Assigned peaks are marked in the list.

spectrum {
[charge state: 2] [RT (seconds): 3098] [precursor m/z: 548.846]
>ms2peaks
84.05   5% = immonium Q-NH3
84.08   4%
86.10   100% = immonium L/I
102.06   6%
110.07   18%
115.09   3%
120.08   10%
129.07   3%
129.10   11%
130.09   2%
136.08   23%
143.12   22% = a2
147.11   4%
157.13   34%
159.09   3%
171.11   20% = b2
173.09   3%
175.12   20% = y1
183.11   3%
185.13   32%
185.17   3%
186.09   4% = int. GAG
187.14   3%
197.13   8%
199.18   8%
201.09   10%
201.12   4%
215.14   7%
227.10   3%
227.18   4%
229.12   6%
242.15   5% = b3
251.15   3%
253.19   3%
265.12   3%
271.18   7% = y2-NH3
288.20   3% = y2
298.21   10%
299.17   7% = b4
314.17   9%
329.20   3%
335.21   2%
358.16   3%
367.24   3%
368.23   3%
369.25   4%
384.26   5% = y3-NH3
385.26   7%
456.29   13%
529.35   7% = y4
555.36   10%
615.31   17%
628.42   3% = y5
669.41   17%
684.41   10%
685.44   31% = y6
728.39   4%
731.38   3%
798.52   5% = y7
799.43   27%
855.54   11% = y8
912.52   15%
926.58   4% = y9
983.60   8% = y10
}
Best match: LGAGLGVQLLR (confident, 99%)
Molecular formula: C49H89N15O13; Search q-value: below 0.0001; From protein: Beta-lactamase (FRAAL6499, Q0RBR2); Protein's organism: Frankia alni
Likely also present: ALLDEVAPLR, 2+, precursor 548.82. Ions: b2 (185.13), b3 (298.21), y3 (385.26), y4 (456.29), y5 (555.36), y6 (684.41), y7 (799.43), y8 (912.52)

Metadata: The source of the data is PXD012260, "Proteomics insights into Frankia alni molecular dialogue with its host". Sample organism: Frankia alni ACN14a. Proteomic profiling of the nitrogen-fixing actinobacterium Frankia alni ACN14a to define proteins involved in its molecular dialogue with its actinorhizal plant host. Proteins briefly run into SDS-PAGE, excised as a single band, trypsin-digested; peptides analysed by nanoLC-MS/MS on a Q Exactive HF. The sample: strain: ACN14a. Cleavage enzyme: trypsin.